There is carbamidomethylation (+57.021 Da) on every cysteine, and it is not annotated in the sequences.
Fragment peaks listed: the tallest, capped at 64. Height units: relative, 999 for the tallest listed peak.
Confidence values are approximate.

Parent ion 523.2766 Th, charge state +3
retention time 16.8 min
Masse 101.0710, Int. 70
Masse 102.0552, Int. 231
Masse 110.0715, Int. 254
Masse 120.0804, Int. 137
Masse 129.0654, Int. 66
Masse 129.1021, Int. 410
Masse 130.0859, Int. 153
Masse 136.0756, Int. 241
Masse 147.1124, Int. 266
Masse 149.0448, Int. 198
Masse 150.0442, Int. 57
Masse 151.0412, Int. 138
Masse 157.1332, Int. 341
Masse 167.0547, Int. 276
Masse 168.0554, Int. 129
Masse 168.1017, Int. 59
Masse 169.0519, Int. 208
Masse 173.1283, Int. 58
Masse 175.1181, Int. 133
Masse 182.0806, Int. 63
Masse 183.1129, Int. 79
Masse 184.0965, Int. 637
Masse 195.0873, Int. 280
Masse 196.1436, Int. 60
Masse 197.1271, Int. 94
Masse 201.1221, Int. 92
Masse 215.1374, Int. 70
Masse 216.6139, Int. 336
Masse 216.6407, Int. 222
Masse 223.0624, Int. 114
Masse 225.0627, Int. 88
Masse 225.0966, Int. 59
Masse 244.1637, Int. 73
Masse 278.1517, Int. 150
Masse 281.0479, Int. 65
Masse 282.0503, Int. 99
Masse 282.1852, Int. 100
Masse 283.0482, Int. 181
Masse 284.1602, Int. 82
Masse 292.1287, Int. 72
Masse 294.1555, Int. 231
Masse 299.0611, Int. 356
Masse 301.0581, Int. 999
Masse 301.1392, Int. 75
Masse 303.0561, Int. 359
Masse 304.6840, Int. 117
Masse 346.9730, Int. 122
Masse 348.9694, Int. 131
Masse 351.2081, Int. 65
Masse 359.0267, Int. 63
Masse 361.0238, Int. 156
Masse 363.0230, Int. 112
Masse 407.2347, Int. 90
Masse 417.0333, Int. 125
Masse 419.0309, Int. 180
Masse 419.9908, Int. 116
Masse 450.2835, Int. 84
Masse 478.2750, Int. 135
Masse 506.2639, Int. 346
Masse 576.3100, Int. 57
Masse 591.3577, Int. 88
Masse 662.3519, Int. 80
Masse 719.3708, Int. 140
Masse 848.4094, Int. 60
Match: AIGHVIEEGGVK(+100.02)MK (confidence 99%)
Modifications: succinylation on K12; Chemical formula: C68H114N18O22S; Theoretical neutral mass: 1566.8076 Da; Precursor mass error: +0.2 ppm; Explained intensity: 26%; From protein: Neuronal-specific septin-3 (Septin3, Q9Z1S5); Protein positions: 107-120; Species: Mus musculus; Measured neutral mass: 1566.808 Da
Interpreted peaks: 102.0552 [immonium E], 110.0715 [immonium H], 129.1021 [y1-H2O+], 130.0859 [y1-NH3+], 147.1124 [y1+], 157.1332 [a2+], 278.1517 [y2+], 450.2835 [a5+], 478.2750 [b5+], 506.2639 [y3+], 591.3577 [b6+], 662.3519 [y5+], 719.3708 [y6+], 848.4094 [y7+]

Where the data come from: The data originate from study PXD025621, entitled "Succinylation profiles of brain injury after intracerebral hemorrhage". The sample derives from Mus musculus. Conditions of this sample: strain: C57BL/6; material: brain tissue; treatment: sham (saline injection); time: 3 days after surgery; extract: succinyllysine-enriched peptides. Cleavage enzyme: trypsin. Acquisition: HCD on Q Exactive HF.